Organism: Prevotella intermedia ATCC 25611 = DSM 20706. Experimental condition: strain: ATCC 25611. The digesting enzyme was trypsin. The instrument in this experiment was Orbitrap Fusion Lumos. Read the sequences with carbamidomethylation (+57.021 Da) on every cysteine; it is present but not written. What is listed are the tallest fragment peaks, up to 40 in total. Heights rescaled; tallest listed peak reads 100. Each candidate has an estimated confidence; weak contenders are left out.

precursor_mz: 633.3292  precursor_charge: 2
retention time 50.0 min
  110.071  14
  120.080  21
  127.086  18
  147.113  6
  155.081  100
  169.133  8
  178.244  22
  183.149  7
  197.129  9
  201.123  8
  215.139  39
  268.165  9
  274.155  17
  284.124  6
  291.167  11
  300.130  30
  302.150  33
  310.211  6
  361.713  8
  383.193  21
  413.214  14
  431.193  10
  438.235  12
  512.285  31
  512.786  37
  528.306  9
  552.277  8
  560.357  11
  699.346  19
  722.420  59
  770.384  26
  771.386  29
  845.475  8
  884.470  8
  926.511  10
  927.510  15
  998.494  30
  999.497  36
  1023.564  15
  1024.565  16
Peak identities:
147.113 → y1
291.167 → y3
438.235 → y4
552.277 → y5
699.346 → y6
770.384 → y7
998.494 → y9
155.081 → b2
268.165 → b3
383.193 → b4
127.086 → a2
120.080 → imm F
999.497 → y9 13C
Likeliest peptide: (+26.02)-AGLDLAFNFGSK (confidence 0.85)
Modified residues: an acetaldehyde adduct on the N-terminus
Calculated monoisotopic mass: 1264.6452 Da
Mass error: -1.1 ppm
Explained intensity: 40%
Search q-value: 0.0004
Measured neutral mass: 1264.644 Da
Residues the ladder does not order: A1-G2, G10-S11